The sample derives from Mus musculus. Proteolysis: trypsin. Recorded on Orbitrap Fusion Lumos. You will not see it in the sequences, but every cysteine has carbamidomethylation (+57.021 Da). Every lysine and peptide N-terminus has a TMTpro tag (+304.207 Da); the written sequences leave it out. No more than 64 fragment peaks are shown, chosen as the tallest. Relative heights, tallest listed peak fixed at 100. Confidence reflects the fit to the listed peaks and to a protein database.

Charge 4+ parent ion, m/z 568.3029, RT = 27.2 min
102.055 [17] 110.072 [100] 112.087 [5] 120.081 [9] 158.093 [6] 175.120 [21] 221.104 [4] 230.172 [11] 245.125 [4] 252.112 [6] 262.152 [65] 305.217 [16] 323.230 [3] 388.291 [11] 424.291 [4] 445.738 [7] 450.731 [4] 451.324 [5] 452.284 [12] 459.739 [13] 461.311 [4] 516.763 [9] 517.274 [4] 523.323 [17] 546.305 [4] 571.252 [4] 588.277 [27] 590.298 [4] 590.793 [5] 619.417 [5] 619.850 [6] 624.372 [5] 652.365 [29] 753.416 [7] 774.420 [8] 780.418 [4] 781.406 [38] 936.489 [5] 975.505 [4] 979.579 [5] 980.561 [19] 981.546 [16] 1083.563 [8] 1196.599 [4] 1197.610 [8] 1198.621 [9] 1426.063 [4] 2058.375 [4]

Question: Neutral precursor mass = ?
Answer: 2269.182 Da, from (m/z − 1.00728) × 4.

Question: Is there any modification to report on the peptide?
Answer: No, none.

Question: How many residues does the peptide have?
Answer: Its length is 14 residues.

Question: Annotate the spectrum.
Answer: 102.055 [E immonium], 110.072 [H immonium], 112.087 [R-17 immonium], 120.081 [F immonium], 158.093 [y1-17], 175.120 [y1], 245.125 [y2-17], 252.112 [int. HN], 262.152 [y2], 305.217 [intact tag], 424.291 [a1], 450.731 [b5-18^2], 452.284 [b1], 459.739 [b5^2], 516.763 [b6^2], 523.323 [b2], 546.305 [y7^2], 571.252 [y5-17], 588.277 [y5], 590.298 [b7^2], 619.850 [y8^2], 624.372 [a3], 652.365 [b3], 753.416 [a4], 781.406 [b4]

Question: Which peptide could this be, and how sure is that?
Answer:
- FAEEHNFAKPNDSR, confident, 99%